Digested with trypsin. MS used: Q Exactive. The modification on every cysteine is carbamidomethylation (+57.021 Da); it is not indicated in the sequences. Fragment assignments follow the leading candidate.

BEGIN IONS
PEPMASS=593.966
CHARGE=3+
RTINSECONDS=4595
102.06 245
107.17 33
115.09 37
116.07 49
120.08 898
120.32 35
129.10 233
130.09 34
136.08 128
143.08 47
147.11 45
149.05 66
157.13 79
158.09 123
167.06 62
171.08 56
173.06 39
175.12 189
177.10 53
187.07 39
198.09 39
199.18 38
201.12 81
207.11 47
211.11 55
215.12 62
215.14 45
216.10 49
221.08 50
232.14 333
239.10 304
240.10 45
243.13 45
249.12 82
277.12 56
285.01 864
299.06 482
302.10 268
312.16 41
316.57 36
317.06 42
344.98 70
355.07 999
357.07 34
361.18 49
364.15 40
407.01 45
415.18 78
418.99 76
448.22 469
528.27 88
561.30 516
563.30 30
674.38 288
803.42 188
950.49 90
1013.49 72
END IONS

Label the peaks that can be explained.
{"175.12": "y1 +R", "232.14": "y2 +G", "361.18": "y3 +E", "448.22": "y4 +S", "561.30": "y5 +L", "674.38": "y6 +L", "803.42": "y7 +E", "173.06": "b2 +N[+0.9840]G", "302.10": "b3 +E", "415.18": "b4 +I", "528.27": "b5 +L", "158.09": "y1-17", "215.12": "y2-17", "216.10": "y4-17(2+)", "187.07": "int GE", "201.12": "int LS", "215.14": "int EI-28", "243.13": "int EI", "249.12": "int FE-28", "277.12": "int FE", "364.15": "int SFE", "102.06": "imm. E", "120.08": "imm. F"}

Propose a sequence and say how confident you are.
N[+0.9840]GEILNTSFELLSEGR - 98%

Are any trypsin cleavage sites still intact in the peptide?
No site was missed.

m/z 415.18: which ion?
m/z: 415.18 | Ion: b4 | Description: the first 4 residues (NGEI), charge 1+